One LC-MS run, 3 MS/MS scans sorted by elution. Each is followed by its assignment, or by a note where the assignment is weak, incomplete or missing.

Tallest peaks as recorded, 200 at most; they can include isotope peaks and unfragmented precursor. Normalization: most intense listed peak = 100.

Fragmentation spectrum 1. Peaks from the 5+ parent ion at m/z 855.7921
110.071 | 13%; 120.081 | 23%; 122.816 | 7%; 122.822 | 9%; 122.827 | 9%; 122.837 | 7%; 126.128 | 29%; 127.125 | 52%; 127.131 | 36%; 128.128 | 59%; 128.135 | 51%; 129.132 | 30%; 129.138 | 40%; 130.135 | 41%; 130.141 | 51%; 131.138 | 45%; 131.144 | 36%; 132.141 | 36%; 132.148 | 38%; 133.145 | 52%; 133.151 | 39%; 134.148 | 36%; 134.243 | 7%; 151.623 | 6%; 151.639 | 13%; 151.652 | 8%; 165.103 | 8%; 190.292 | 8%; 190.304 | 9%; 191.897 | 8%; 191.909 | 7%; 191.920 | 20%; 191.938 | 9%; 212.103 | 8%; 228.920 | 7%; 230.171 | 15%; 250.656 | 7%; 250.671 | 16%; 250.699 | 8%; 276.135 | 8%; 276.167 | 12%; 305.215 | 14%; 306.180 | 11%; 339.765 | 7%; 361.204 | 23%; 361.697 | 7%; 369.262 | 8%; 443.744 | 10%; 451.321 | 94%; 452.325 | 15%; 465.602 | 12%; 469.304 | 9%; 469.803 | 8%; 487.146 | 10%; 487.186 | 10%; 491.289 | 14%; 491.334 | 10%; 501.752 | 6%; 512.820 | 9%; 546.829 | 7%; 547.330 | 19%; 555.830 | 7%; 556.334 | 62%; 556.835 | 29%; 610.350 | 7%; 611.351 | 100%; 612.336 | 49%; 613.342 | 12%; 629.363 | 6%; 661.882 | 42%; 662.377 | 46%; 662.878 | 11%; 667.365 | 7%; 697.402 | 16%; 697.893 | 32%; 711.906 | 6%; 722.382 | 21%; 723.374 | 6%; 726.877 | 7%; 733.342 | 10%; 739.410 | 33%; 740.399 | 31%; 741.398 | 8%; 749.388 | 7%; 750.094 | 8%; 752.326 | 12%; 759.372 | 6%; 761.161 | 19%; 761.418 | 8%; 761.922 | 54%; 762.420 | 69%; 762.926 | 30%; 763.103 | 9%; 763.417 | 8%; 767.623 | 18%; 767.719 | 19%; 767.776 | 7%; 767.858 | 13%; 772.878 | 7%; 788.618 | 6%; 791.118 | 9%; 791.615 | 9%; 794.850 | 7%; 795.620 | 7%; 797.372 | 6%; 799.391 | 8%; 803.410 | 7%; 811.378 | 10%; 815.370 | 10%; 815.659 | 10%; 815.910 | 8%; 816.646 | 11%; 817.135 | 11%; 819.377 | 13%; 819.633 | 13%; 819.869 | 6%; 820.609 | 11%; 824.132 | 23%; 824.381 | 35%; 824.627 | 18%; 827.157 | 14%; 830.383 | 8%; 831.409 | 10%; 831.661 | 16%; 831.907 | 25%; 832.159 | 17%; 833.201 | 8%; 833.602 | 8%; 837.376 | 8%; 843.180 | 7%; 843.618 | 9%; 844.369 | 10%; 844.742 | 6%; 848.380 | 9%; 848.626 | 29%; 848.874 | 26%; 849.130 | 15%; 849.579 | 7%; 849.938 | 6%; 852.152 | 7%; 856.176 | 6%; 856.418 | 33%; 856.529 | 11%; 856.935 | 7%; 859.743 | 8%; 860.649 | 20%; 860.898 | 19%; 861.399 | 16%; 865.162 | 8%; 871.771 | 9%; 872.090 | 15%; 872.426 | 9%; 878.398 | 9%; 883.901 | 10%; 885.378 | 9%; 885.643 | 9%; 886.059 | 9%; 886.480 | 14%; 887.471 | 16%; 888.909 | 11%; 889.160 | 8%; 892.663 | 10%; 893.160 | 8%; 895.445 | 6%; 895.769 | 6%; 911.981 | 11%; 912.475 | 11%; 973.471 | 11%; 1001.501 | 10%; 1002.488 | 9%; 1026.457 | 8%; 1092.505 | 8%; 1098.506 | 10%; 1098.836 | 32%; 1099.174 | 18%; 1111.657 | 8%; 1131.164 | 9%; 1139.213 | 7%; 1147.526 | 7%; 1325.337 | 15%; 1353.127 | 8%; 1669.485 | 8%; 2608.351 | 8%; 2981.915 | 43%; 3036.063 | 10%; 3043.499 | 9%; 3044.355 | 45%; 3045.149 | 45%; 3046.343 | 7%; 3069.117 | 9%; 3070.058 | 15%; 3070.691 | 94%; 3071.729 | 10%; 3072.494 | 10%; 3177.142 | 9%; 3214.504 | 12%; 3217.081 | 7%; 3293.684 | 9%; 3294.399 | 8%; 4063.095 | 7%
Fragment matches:
mz,ion
451.321,y1
611.351,y2
306.180,y2++
739.410,y3
886.480,y4
443.744,y4++
1001.501,y5
369.262,b1++
469.304,b3++
512.820,b4++
1111.657,b5
556.334,b5++
661.882,b7++
697.402,b8++
761.922,b9++
722.382,y3-NH3
361.697,y3-NH3++
547.330,b5-H2O++
1092.505,b15-H2O++
110.071,immonium H
120.081,immonium F
305.215,intact tag
126.128,reporter ion
127.125,reporter ion
127.131,reporter ion
128.128,reporter ion
128.135,reporter ion
129.132,reporter ion
129.138,reporter ion
130.135,reporter ion
130.141,reporter ion
131.138,reporter ion
131.144,reporter ion
132.141,reporter ion
132.148,reporter ion
133.145,reporter ion
133.151,reporter ion
134.148,reporter ion
452.325,y1 isotope
469.803,b3++ isotope
556.835,b5++ isotope
762.420,b9++ isotope
762.926,b9++ 2nd isotope
Top hit: (tmtpro)-K(tmtpro)AESSPNAEPS(ph)DEGNSREHSAGSC(cam)TN(deam)FQC(cam)K(tmtpro)
Probability correct: 0.70

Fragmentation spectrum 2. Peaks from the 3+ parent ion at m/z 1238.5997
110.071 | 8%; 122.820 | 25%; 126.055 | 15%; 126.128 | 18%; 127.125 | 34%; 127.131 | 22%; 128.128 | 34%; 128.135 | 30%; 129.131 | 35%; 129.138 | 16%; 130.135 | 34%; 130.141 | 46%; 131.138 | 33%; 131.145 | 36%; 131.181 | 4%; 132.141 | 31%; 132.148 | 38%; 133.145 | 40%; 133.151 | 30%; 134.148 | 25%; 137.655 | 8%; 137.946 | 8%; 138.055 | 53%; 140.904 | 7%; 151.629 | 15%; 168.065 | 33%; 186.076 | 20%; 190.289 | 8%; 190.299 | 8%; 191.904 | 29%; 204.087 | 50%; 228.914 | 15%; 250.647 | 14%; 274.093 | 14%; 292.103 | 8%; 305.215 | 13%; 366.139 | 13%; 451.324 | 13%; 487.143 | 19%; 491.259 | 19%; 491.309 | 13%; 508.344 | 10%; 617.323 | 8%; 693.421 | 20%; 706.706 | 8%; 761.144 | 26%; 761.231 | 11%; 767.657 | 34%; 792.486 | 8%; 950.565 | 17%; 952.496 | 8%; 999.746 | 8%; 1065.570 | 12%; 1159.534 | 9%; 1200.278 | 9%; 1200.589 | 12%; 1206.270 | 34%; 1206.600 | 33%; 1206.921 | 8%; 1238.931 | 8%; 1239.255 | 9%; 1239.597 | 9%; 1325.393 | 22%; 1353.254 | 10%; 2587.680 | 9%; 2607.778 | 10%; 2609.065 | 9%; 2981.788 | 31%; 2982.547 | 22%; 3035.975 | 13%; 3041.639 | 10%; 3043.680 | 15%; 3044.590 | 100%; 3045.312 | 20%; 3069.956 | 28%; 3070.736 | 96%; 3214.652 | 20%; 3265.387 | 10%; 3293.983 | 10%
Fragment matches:
mz,ion
451.324,y1
508.344,y2
693.421,y5
792.486,y6
950.565,y8
952.496,b7
1065.570,b8
491.309,y2-NH3
110.071,immonium H
305.215,intact tag
126.128,reporter ion
127.125,reporter ion
127.131,reporter ion
128.128,reporter ion
128.135,reporter ion
129.131,reporter ion
129.138,reporter ion
130.135,reporter ion
130.141,reporter ion
131.138,reporter ion
131.145,reporter ion
132.141,reporter ion
132.148,reporter ion
133.145,reporter ion
133.151,reporter ion
134.148,reporter ion
Top hit: (tmtpro)-STSVSGEIY(ph)TLEHNDGSQSDTAVGTVGAGGK(tmtpro) isolated at M+1
Probability correct: 0.15
Other candidates: (tmtpro)-STSVSGEIYTLEHNDGS(ph)QSDTAVGTVGAGGK(tmtpro) isolated at M+1 [0.10]; (tmtpro)-STSVSGEIYT(ph)LEHNDGSQSDTAVGTVGAGGK(tmtpro) isolated at M+1 [0.10]; (tmtpro)-STSVSGEIYTLEHNDGSQS(ph)DTAVGTVGAGGK(tmtpro) isolated at M+1 [0.10]

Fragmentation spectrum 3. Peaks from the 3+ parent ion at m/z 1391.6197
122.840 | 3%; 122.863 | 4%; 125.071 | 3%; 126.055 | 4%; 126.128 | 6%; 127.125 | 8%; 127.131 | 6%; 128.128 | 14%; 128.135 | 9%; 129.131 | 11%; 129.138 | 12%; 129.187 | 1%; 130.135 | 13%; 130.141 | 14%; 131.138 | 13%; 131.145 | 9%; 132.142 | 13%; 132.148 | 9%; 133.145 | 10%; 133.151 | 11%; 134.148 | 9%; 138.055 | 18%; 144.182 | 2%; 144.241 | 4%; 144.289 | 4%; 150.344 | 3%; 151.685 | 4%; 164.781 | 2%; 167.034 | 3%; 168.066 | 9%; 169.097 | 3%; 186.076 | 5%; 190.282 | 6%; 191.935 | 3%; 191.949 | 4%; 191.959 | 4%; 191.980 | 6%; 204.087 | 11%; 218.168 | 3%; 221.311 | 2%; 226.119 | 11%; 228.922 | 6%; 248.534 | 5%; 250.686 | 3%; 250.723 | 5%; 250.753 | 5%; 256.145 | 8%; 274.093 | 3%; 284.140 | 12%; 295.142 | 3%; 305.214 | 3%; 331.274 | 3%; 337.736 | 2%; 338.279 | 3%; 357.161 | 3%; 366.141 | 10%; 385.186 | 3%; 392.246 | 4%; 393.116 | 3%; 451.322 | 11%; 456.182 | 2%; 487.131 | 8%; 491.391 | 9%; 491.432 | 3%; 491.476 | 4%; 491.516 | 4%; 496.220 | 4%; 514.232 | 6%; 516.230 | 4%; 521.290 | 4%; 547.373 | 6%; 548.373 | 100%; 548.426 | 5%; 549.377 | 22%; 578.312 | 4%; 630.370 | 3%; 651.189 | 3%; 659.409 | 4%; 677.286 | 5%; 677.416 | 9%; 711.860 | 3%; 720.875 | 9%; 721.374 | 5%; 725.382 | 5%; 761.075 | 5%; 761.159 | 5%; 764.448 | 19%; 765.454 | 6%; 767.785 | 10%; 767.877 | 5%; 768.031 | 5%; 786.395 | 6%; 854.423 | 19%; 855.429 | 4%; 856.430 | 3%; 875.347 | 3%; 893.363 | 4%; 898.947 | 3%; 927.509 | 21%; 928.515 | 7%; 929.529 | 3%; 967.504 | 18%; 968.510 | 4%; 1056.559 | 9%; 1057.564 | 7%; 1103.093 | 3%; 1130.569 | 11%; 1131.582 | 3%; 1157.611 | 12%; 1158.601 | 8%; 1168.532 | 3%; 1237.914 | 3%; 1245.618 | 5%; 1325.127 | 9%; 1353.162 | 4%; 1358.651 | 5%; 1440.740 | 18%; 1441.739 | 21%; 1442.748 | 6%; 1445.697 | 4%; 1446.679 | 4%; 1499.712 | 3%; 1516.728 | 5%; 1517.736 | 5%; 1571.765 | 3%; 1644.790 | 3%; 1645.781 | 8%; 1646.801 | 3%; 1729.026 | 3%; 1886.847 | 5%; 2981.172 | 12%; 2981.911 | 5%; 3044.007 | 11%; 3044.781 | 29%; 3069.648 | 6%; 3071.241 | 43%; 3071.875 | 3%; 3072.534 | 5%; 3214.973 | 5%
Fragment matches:
mz,ion
451.322,y1
548.373,y2
677.416,y3
764.448,y4
927.509,y5
1056.559,y6
1157.611,y7
1440.740,y9
720.875,y9++
1571.765,y10
786.395,y10++
898.947,y12++
392.246,b1
521.290,b2
578.312,b3
725.382,b4
854.423,b5
967.504,b6
1130.569,b7
1358.651,b9
1445.697,b10
1516.728,b11
1644.790,b12
659.409,y3-H2O
711.860,y9-H2O++
1499.712,b11-NH3
357.161,PQM internal
385.186,PWT internal
393.116,S(ph)PQ internal
514.232,PWTE internal
516.230,MPWT internal
305.214,intact tag
126.128,reporter ion
127.125,reporter ion
127.131,reporter ion
128.128,reporter ion
128.135,reporter ion
129.131,reporter ion
129.138,reporter ion
130.135,reporter ion
130.141,reporter ion
131.138,reporter ion
131.145,reporter ion
132.142,reporter ion
132.148,reporter ion
133.145,reporter ion
133.151,reporter ion
134.148,reporter ion
549.377,y2 isotope
721.374,y9++ isotope
765.454,y4 isotope
855.429,b5 isotope
856.430,b5 2nd isotope
928.515,y5 isotope
968.510,b6 isotope
1057.564,y6 isotope
1131.582,b7 isotope
1441.739,y9 isotope
1442.748,y9 2nd isotope
1517.736,b11 isotope
1645.781,b12 isotope
Top hit: (tmtpro)-SEGFELYNNSAQNGS(ph)PES(ph)PQMPWTEYSEPK(tmtpro) isolated at M+1
Probability correct: 0.65
Other candidates: (tmtpro)-SEGFELYNNSAQN(deam)GS(ph)PES(ph)PQMPWTEYSEPK(tmtpro) [0.30]
Organism: Mus musculus

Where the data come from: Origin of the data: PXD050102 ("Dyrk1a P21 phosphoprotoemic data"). The sample originates from Mus musculus. Proteins were proteolysed with trypsin. The instrument in this experiment was Orbitrap Fusion; ions were fragmented by HCD.